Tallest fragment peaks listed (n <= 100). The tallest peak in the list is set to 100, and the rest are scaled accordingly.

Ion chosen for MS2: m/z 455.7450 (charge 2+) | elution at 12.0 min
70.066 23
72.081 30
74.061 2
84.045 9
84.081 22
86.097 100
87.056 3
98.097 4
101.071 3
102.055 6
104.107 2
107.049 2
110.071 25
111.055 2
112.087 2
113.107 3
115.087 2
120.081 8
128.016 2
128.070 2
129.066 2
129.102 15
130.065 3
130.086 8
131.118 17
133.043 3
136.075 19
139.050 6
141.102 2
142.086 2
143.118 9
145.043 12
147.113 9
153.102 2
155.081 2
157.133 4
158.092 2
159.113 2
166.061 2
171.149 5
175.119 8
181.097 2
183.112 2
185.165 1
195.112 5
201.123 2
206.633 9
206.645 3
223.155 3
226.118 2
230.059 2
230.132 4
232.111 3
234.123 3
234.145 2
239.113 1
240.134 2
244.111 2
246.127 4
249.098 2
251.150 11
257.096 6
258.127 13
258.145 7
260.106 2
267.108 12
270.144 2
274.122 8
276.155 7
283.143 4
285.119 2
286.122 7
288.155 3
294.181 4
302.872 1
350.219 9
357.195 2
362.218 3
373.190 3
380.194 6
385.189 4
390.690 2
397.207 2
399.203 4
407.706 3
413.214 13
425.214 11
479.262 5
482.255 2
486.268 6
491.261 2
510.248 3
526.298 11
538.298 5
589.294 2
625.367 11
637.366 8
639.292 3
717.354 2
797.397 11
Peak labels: none made
Ranking: no peptide assigned

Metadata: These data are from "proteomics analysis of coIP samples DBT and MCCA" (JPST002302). Sample: Mus musculus. Sample conditions: genotype: wild type; treatment: IgG control pull-down. The proteins underwent trypsin digestion. Fragmentation was carried out by HCD, with Q Exactive as the instrument.